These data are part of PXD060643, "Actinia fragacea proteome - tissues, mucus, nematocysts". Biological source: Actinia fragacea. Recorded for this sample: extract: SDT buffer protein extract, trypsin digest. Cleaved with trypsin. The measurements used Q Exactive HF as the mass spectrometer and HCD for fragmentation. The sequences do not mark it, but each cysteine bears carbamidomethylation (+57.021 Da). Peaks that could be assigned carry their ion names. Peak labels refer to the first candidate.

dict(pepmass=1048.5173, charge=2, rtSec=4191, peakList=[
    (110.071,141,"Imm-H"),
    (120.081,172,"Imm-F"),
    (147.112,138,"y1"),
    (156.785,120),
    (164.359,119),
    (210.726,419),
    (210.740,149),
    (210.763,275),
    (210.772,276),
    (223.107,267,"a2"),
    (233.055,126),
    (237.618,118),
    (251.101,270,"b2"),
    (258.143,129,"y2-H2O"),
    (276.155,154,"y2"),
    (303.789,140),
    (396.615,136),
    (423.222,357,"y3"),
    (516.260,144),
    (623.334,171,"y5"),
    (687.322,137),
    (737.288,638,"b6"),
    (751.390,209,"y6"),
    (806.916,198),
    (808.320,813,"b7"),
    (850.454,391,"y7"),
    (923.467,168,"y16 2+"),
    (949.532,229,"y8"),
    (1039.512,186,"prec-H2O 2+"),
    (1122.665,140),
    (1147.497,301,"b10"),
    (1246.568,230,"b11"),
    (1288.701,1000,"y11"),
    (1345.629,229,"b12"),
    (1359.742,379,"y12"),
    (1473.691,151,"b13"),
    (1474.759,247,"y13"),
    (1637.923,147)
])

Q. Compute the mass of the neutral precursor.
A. With 1.00728 as the proton mass, (m/z − 1.00728) × 2 = 2095.020 Da.

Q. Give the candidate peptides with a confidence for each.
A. SYFSHDAPEIVVQSLFEK
ID confidence: confident, 99%

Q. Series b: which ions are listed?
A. b2, b6, b7, b10, b11, b12 and b13.